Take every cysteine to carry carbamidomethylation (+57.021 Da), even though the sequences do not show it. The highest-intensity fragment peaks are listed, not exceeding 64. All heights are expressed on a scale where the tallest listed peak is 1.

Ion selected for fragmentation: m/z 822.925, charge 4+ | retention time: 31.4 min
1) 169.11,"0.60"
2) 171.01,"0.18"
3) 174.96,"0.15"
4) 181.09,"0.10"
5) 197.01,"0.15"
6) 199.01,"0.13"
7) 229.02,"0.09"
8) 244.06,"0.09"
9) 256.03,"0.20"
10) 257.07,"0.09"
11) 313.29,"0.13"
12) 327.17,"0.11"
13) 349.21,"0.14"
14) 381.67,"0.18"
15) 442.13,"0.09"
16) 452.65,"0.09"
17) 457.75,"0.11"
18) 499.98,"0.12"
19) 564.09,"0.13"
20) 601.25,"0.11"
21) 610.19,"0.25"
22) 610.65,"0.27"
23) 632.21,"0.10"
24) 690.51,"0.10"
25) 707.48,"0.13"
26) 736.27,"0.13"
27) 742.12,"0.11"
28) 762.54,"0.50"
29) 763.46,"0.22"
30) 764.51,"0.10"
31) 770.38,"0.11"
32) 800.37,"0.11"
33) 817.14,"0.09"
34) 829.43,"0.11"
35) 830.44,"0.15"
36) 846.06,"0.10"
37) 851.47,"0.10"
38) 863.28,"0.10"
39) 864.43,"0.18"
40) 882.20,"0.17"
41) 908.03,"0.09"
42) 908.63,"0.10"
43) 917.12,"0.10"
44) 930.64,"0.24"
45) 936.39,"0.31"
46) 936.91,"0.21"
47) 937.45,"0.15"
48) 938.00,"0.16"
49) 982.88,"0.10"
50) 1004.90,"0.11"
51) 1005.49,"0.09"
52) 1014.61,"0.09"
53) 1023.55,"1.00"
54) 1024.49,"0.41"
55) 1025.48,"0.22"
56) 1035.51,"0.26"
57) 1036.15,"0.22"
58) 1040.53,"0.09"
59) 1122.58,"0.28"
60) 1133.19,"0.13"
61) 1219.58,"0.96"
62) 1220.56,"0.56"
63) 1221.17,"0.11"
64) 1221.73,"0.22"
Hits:
1. KKVSGTLDTPEKTVDSQGPTPVCTPTFLER (99%)
Molecular formula: C142H234N38O49S
Share of listed intensity explained: 44%
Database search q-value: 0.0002
Protein match: MKI67 FHA domain-interacting nucleolar phosphoprotein (NIFK, Q9BYG3)
Position in protein: 215-244
Precursor neutral mass: 3287.671 Da
Order not shown by the fragments: K1-D8, P10-D15, S16-Q17, P19-T20, C23-T24, P25-R30
Explained peaks: 1023.55 = y8; 1219.58 = y10; 1220.56 = y10 isotope; 762.54 = y6; 1024.49 = y8 isotope; 936.39 = b18^2; 1122.58 = y9; 610.65 = y10^2; 1035.51 = b20^2; 930.64 = b9; 763.46 = y6 isotope; 829.43 = b8; 800.37 = b15^2; 1005.49 = y8-18; 908.03 = b17^2

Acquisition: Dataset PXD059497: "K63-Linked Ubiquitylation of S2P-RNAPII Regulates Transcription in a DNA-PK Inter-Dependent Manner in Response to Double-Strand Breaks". Sampled organism(s): Homo sapiens. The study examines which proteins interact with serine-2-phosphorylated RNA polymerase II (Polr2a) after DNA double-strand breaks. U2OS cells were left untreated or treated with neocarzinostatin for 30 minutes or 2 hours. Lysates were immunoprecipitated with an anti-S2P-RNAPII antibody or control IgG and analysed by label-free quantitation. Experimental condition: strain: U2OS; material: cell lysate immunoprecipitate; treatment: neocarzinostatin; time: 2 h; antibody: S2P-RNAPII; extract: immunoprecipitation, on-bead digestion. The sample was digested using trypsin. Data were collected with HCD fragmentation on Orbitrap Fusion Lumos. Fragment tolerance: 0.5 m/z.